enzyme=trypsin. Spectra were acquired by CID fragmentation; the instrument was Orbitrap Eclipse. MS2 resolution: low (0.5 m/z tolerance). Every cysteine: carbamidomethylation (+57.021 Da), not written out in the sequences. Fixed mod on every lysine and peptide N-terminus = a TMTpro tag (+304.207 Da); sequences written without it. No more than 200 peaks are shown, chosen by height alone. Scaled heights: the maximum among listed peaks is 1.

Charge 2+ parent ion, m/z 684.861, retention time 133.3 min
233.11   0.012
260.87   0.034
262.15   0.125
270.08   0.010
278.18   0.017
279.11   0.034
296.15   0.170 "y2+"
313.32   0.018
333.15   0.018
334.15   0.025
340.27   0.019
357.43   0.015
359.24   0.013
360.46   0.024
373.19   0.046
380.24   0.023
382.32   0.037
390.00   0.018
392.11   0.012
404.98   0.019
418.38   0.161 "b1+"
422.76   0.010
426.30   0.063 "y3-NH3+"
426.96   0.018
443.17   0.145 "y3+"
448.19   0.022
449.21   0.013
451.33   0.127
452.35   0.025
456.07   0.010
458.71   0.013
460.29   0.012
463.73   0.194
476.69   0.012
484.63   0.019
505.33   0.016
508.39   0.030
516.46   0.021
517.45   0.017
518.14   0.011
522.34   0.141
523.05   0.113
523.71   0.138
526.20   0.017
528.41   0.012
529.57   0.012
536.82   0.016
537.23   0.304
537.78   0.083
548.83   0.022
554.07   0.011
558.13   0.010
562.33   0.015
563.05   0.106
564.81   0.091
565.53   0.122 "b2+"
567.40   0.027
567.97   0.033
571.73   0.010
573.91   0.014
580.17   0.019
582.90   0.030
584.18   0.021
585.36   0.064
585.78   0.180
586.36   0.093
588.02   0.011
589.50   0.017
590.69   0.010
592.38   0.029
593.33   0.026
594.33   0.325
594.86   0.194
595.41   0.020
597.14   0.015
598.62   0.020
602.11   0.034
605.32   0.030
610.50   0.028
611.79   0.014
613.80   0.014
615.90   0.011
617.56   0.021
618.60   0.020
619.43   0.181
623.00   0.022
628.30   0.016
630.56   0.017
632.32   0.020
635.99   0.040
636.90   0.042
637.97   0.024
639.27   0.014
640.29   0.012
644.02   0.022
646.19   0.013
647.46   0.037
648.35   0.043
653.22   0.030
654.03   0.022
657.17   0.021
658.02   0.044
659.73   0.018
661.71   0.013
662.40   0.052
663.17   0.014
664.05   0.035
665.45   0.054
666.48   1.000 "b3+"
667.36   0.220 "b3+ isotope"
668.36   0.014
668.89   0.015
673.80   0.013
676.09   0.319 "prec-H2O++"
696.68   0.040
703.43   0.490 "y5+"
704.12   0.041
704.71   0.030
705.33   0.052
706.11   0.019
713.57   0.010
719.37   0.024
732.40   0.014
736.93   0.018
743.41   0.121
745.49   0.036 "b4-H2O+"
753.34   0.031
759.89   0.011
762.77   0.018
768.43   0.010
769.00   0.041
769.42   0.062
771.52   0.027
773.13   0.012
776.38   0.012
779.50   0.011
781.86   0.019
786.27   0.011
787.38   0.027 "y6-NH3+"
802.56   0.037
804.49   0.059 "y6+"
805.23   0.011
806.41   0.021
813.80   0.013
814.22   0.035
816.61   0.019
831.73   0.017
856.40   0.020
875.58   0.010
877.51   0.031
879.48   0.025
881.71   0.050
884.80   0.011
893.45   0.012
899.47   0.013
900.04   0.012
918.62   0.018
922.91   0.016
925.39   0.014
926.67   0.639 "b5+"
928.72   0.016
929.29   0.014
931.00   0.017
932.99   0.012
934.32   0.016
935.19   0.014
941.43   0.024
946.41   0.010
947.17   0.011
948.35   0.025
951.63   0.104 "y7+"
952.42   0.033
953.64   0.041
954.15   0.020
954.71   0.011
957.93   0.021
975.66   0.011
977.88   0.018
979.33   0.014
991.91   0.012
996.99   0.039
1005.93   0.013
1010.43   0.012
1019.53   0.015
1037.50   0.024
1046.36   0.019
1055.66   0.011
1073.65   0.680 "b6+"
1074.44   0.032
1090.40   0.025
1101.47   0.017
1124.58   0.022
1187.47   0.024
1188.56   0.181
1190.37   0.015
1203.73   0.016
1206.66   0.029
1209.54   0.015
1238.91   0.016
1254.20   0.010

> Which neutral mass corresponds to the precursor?
Taking the proton mass 1.00728 off the m/z and then multiplying by 2 gives 1367.707 Da.

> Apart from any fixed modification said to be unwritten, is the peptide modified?
Modifications to report: none.

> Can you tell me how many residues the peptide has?
Number of residues: 8.

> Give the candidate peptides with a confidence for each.
IFTPYFNY 99%

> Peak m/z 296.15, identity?
Peak m/z 296.15 -> y2+: the last 2 residues (NY), charge 1+.

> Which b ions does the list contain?
b1, b2, b3, b5 and b6.

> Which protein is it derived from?
Sorting nexin-27 (Snx27, Q3UHD6), residues 500 to 507.

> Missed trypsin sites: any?
Missed cleavages: none.